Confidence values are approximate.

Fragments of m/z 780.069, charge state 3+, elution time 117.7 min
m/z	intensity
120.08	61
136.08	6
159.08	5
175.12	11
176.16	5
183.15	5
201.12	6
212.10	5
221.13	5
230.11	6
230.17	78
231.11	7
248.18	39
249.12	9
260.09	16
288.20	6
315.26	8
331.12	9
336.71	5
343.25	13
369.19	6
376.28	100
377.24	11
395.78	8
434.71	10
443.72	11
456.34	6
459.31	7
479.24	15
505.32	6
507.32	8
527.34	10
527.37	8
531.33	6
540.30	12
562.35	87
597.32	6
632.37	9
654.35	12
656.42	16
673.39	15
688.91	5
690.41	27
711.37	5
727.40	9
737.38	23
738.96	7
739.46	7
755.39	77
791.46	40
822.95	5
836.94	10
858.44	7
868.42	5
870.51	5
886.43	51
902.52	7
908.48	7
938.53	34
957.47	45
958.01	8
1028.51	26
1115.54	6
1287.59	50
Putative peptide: (+229.16)-FYGGTMAASGDIFTQWK(+229.16) (99%)
Mods: a TMT 6/10/11-plex tag on the N-terminus and a TMT 6/10/11-plex tag on K17 | Molecular formula: C103[13C]8H162N22[15N]2O29S | Monoisotopic mass: 2337.1869 Da | Intensity explained: 74% | Source protein: Regucalcin (Smp-30, D9HS27) | Location: 121-137 | Taxon: Drosophila melanogaster
Ion assignments: immonium F (120.08); immonium Y (136.08); int. GT (159.08); int. TQ-H2O (212.10); int. FT-CO (221.13); int. TQ (230.11); whole tag (230.17); int. FT-H2O (231.11); int. FT (249.12); int. SGD (260.09); int. ASGD (331.12); y(1) (376.28); b(1) (377.24); b(2) (540.30); y(2) (562.35); b(3) (597.32); b(4) (654.35); y(3)-NH3 (673.39); y(3) (690.41); a(5) (727.40); b(5)-H2O (737.38); b(5) (755.39); y(4) (791.46); a(6) (858.44); b(6)-H2O (868.42); b(6) (886.43); y(5) (938.53); b(7) (957.47); b(8) (1028.51); b(9) (1115.54); b(11) (1287.59)

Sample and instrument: This sample is of Drosophila melanogaster origin. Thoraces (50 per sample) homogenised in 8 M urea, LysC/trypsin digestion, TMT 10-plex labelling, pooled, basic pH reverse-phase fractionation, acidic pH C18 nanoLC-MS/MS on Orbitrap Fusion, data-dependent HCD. The sample: run type: fraction series; strain: w1118; material: thorax (skeletal muscle), male; mixed conditions: age 1 week and 8 weeks; fraction: 13. The proteins were cleaved with trypsin. Instrument: Orbitrap Fusion, HCD.